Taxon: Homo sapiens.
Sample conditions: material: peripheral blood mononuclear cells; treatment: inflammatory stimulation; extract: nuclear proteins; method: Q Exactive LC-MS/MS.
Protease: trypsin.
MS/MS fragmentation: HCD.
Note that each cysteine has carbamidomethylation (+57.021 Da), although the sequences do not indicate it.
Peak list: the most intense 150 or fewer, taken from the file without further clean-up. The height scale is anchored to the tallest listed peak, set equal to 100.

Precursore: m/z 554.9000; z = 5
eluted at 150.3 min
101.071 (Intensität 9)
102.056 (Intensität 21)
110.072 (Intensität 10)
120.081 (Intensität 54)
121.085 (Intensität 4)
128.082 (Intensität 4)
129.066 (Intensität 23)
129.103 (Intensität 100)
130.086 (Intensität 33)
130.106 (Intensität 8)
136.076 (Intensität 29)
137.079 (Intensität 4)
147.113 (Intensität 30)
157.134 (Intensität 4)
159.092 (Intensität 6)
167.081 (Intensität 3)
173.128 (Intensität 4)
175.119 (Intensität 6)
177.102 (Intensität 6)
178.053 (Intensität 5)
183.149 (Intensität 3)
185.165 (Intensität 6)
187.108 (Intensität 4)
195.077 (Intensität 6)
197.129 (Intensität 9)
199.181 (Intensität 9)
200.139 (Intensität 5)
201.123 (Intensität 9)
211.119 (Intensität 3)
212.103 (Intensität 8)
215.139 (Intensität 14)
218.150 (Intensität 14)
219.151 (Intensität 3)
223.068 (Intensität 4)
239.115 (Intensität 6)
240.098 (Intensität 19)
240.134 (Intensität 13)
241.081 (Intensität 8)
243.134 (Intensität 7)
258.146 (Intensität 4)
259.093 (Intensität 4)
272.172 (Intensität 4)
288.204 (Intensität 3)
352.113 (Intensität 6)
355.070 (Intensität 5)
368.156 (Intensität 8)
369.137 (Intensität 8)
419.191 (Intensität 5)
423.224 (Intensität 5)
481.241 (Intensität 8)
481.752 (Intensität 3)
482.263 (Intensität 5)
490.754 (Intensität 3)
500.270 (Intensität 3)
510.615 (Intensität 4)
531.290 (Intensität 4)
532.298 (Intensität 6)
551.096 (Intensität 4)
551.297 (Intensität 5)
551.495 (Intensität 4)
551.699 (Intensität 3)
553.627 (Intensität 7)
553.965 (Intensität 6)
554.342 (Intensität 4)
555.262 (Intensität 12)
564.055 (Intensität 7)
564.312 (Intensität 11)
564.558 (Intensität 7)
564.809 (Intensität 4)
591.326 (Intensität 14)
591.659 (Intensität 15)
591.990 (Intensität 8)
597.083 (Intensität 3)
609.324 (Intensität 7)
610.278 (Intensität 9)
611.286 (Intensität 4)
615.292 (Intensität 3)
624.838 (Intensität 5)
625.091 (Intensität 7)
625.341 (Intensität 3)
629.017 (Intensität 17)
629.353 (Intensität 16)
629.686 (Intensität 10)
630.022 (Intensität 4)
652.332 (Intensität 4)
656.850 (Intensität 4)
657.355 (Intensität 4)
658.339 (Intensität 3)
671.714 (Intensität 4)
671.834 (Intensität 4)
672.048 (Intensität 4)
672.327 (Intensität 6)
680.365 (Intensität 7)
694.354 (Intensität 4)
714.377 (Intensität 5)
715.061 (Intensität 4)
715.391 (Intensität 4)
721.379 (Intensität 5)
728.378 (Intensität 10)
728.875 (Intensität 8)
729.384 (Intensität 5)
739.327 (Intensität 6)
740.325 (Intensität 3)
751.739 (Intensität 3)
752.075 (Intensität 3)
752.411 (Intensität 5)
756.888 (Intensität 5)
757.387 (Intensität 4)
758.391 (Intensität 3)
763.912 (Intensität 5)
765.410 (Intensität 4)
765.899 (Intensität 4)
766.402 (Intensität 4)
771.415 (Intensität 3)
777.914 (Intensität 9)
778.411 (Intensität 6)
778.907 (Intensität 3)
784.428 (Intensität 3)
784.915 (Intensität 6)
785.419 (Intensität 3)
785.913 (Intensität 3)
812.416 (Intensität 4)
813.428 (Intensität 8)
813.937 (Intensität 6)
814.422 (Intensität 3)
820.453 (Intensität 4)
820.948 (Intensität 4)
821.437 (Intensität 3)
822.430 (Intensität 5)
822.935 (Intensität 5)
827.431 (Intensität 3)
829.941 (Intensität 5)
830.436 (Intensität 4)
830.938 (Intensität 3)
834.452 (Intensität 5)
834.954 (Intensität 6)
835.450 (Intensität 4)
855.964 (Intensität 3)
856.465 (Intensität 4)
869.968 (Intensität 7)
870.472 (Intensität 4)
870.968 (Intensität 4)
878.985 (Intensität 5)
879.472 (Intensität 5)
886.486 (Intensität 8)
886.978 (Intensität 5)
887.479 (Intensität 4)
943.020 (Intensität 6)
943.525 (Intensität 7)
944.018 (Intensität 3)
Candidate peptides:
* QQEIEEKLIEEETARRVEELVAK isolated at M+1	0.90
Share of listed intensity explained: 42%; Backbone bonds with an ion: 7 of 22; Source protein: Arginine and glutamate-rich protein 1 (ARGLU1, Q9NWB6); Protein positions: 118-140; Organism: Homo sapiens; Observed mass: 2769.464 Da (M+1 peak); Order taken from the database: Q1-E6, E11-V21
Marked peaks:
101.071,a(1)
102.056,imm. E
129.103,y(1)-H2O
130.086,y(1)-NH3
130.106,y(1)-H2O iso1
147.113,y(1)
200.139,y(2)-H2O
201.123,y(2)-NH3
218.150,y(2)
219.151,y(2) iso1
239.115,b(2)-H2O
240.098,b(2)-NH3
368.156,b(3)-H2O
369.137,b(3)-NH3
481.241,b(4)-H2O
490.754,b(8)-H2O++
500.270,internal-IEEK
510.615,y(13)+++
551.096,precursor-H2O^5
551.297,precursor-NH3^5
551.495,precursor-NH3^5 iso1
551.699,precursor-NH3^5 iso2
591.326,y(15)+++
591.659,y(15)+++ iso1
591.990,y(15)+++ iso2
610.278,b(5)-H2O
611.286,b(5)-H2O iso1
629.017,y(16)+++
629.353,y(16)+++ iso1
629.686,y(16)+++ iso2
630.022,y(16)+++ iso3
671.714,y(17)+++
672.048,y(17)+++ iso1
739.327,b(6)-H2O
740.325,b(6)-H2O iso1
765.410,y(13)++
821.437,y(14)-NH3++
829.941,y(14)++
830.436,y(14)++ iso1
830.938,y(14)++ iso2
886.486,y(15)++
943.020,y(16)++
943.525,y(16)++ iso1
944.018,y(16)++ iso2